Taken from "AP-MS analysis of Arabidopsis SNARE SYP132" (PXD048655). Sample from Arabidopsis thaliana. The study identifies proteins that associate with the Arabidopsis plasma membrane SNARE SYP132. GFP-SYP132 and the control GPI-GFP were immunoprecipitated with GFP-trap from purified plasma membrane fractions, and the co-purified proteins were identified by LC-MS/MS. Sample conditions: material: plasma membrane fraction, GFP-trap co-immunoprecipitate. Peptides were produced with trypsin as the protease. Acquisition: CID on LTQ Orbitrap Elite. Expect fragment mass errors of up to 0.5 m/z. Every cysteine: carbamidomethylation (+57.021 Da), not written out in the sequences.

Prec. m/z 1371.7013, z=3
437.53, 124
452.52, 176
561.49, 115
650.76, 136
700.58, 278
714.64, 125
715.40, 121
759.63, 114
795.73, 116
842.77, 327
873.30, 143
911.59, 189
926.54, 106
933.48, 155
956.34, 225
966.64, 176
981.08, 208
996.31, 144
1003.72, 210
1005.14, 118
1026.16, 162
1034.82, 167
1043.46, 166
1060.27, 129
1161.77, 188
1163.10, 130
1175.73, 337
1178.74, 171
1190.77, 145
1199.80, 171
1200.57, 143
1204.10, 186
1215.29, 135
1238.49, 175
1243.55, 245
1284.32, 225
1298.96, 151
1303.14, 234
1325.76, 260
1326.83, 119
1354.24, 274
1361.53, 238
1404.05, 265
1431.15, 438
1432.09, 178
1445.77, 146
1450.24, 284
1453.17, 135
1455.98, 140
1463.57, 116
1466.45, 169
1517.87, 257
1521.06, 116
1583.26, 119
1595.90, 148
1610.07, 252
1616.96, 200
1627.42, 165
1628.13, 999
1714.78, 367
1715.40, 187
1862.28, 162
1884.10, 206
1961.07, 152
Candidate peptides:
#1 LGIRPFSYGLVVQSVYDNGSVFSPEVLDLTEDQLVEK, strong, 90%
Mods: none
Chemical formula: C187H290N44O60
Calculated monoisotopic mass: 4112.0994 Da
Peak identities: 714.64 = y6-NH3, 759.63 = b14++, 842.77 = y7-H2O, 996.31 = b18-H2O++, 1005.14 = b18++, 1204.10 = b11, 1298.96 = y23++, 1303.14 = b12 or y11, 1431.15 = b13, 1432.09 = b13 isotope, 1455.98 = y26++, 1610.07 = y14-H2O, 1628.13 = y14, 1714.78 = y15, 1862.28 = y16, 1961.07 = y17